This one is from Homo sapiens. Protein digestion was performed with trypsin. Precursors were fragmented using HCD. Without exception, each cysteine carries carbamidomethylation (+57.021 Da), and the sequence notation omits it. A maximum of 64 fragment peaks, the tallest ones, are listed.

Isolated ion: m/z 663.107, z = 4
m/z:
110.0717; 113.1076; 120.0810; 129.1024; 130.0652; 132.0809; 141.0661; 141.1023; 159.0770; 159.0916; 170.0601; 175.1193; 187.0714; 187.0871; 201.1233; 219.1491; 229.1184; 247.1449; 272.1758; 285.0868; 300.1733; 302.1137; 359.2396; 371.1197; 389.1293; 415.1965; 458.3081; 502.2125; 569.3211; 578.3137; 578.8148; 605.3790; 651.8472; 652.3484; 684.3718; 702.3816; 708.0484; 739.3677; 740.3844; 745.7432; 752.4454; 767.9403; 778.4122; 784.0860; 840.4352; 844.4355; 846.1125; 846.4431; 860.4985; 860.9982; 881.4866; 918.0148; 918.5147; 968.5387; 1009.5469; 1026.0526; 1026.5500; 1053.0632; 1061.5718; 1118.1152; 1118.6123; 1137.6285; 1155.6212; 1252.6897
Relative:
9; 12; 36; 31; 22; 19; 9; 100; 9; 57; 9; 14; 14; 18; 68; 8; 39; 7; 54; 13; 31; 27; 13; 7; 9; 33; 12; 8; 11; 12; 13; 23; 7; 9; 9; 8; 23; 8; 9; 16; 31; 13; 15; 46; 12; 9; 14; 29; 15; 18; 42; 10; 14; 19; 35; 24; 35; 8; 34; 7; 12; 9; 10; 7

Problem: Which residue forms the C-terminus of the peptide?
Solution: R (arginine).

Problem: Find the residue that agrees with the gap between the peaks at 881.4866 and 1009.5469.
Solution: Gap of 128.0603 observed, consistent with residue mass 128.0586 for glutamine (Q).

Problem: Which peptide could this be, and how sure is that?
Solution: IWDLADTDGKGILNKQEFFVALR
Confidence: confident
Could also be: -

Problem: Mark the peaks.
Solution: 201.12 = int. DL-CO | 159.09 = W immonium | 272.18 = a2 | 784.09 = y21+++ | 881.49 = y7 | 229.12 = int. DL | 120.08 = F immonium | 1026.55 = y18++ isotope | 1009.55 = y8 | 1061.57 = y19++ | 415.20 = b3 | 752.45 = y6 | 300.17 = b2 | 846.44 = y22+++ isotope | 302.11 = int. WD | 1026.05 = y18++ | 708.05 = y19+++ | 605.38 = y5 | 968.54 = y17++ | 861.00 = y15++ isotope | 745.74 = y20+++ | 860.50 = y15++ | 918.51 = y16++ isotope | 846.11 = y22+++ | 187.07 = int. AD | 175.12 = y1 | 767.94 = y13++ | 359.24 = y3 | 458.31 = y4 | 1118.61 = y20++ isotope | 569.32 = y9++ | 918.01 = y16++ | 389.13 = int. DTDG | 1137.63 = y9 | 684.37 = y18+++ | 159.08 = int. AD-CO | 219.15 = int. FV-CO | 1053.06 = y19-NH3++ | 1118.12 = y20++ | 247.14 = int. FV

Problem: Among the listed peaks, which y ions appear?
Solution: y1, y3, y4, y5, y6, y7, y8, y9, y13, y15, y16, y17, y18, y19, y20, y21 and y22.

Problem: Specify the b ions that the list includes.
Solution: b2 and b3.

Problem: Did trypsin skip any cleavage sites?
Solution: Missed after K10 and K15; count 2.